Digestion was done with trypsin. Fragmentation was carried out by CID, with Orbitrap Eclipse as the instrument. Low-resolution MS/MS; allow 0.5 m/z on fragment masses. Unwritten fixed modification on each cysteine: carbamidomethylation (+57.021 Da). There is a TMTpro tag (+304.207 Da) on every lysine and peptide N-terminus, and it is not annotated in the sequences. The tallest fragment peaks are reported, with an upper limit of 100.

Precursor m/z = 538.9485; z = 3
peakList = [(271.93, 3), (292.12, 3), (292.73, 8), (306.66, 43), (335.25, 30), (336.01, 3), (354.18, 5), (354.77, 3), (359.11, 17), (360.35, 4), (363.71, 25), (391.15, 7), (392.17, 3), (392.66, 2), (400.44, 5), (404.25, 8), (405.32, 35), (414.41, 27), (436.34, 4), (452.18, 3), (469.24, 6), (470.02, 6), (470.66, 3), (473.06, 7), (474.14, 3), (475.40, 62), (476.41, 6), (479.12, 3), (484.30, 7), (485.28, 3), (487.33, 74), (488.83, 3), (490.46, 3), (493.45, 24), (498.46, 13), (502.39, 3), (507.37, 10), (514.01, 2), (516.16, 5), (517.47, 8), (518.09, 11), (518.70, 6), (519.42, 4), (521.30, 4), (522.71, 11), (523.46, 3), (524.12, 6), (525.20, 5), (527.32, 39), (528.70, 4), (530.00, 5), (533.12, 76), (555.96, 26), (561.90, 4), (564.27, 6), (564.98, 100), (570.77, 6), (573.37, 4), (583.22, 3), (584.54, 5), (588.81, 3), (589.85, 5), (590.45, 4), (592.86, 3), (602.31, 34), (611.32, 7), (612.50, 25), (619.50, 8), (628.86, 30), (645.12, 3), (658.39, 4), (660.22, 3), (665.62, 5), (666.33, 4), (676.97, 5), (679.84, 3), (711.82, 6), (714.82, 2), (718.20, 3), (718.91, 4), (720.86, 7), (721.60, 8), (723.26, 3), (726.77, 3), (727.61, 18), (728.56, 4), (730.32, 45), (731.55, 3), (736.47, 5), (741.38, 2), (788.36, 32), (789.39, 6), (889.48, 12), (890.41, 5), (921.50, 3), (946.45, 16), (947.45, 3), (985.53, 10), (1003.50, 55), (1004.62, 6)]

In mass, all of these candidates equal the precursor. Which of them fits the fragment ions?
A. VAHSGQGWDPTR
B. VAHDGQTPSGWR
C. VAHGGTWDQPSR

VAHGGTWDQPSR, candidate C.

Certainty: 0.99
Peaks accounted for:
mz,ion
359.11,y3+ +PSR
487.33,y4+ +Q
602.31,y5+ +D
788.36,y6+ +W
889.48,y7+ +T
946.45,y8+ +G
1003.50,y9+ +G
404.25,b1+ +V
475.40,b2+ +A
612.50,b3+ +H
306.66,b3++
335.25,b4++ +G
363.71,b5++ +G
414.41,b6++ +T
507.37,b7++ +W
564.98,b8++ +D
628.86,b9++ +Q
469.24,y4-H2O+
493.45,y9-H2O++
498.46,b7-H2O++
555.96,b8-H2O++
533.12,precursor-H2O+++
476.41,b2+ 13C
789.39,y6+ 13C
890.41,y7+ 13C
947.45,y8+ 13C
1004.62,y9+ 13C